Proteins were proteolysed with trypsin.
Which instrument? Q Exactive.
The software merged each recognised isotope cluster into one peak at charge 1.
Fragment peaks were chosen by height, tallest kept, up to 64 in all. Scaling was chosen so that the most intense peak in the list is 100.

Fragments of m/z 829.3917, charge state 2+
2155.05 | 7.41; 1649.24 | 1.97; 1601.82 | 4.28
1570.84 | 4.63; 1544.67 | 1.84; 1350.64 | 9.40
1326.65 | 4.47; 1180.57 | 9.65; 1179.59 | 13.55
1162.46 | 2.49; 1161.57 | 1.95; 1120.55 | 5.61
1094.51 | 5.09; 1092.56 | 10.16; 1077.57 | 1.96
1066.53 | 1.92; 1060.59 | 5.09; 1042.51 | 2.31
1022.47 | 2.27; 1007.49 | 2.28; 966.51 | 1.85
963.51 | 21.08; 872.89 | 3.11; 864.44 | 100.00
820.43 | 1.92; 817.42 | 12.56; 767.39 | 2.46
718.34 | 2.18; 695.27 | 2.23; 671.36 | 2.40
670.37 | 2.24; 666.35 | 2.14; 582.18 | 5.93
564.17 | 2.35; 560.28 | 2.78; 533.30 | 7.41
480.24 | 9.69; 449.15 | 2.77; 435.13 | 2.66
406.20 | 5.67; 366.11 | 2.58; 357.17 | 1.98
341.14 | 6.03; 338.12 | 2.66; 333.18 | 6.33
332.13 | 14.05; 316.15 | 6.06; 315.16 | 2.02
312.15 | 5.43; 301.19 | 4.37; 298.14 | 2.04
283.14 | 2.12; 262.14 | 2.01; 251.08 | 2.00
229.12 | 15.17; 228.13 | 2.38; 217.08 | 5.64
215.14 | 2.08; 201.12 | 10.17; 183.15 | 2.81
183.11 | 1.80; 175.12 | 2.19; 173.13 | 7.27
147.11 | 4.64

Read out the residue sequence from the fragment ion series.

Precursor (2+) at m/z 829.3917: neutral mass 1656.769 Da.

In the y series, reading runs from the C-terminus and begins at water plus a proton (19.018):
y1 147.11: +128.09 = K
y(n) 333.18: +186.07 = a gap consistent with W, or A + D, or E + G
y(n) 480.24: +147.06 = F
y(n) 666.35: +186.11 = a gap consistent with S + V
y(n) 767.39: +101.04 = T
y(n) 864.44: +97.05 = P
y(n) 963.51: +99.07 = V
y(n) 1092.56: +129.05 = E
y(n) 1179.59: +87.03 = S
y(n) 1326.65: +147.06 = F
y(n) 1544.67: +218.02 = a gap consistent with C + D
What remains between the final y ion and the whole peptide (MH+)? 113.11 = L/I

b ladder (N-terminus first), start = proton (1.007):
b2 229.12: +228.11 = a gap consistent with D + L/I, or E + V, or M + P
b3 332.13: +103.01 = C
b(n) 695.27: +363.14 = an unread stretch

Across the two ladders, b 229.12 to the complement of y 1544.67: 115.01 = D

The steps fix LDCFSEVPT[186.11]F[186.07]K, where a mass stands for residues that they leave open. L is written for L/I.

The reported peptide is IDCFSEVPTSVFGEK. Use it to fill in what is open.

186.11: SV, 186.100 by calculation
186.07: GE, 186.064 by calculation
Calculated mass 1656.771 Da; observed 1656.769 Da.

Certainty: near certain
Labelled peaks:
y1	147.11
a2	201.12
internal SE	217.08
b2	229.12
internal CF	251.08
y3-H2O	315.16
y3-NH3	316.15
b3	332.13
y3	333.18
internal CFS	338.12
internal DCF	366.11
y4	480.24
y6	666.35
b6	695.27
y7	767.39
y8	864.44
y9	963.51
y10	1092.56
y11-H2O	1161.57
y11	1179.59
y12	1326.65
y14	1544.67